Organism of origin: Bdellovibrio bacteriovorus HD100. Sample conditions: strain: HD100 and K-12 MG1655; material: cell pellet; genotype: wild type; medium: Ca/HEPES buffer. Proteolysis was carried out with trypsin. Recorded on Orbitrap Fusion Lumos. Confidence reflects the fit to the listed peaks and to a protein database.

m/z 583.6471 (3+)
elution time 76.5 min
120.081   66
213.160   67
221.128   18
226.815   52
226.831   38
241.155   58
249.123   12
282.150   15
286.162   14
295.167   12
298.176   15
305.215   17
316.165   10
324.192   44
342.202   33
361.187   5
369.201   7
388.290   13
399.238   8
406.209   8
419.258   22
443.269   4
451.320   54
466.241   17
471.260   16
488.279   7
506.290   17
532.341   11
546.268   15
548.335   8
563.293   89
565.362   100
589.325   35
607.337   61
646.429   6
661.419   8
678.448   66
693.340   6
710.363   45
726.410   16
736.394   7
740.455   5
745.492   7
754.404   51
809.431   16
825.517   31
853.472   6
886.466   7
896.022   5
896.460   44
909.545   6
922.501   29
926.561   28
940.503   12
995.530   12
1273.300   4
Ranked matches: {"[+304.2071]-NSTFVSVFPGAYR": 0.99}
Modified residues: a TMTpro tag on the N-terminus
Chemical formula: C75[13C]7H122N18[15N]2O22
Calculated monoisotopic mass: 1747.9218 Da
Error: -1.3 ppm
Bonds covered: 9 of 12
Protein match: Uncharacterized protein (Bd1183, Q6MNQ7)
Position in protein: 246-258
Species: Bdellovibrio bacteriovorus
Neutral mass: 1747.919 Da
Order not shown by the fragments: G10-R13
Fragment assignments:
* 120.081 = F immonium
* 221.128 = internal TF-CO
* 249.123 = internal TF
* 282.150 = y5^2
* 305.215 = tag ion
* 419.258 = b1
* 466.241 = y4
* 488.279 = b2-H2O
* 506.290 = b2
* 546.268 = y5-NH3
* 563.293 = y5
* 589.325 = b3-H2O
* 607.337 = b3
* 693.340 = y6-NH3
* 710.363 = y6
* 726.410 = a4
* 736.394 = b4-H2O
* 754.404 = b4
* 809.431 = y7
* 853.472 = b5
* 896.460 = y8
* 922.501 = b6-H2O
* 940.503 = b6
* 995.530 = y9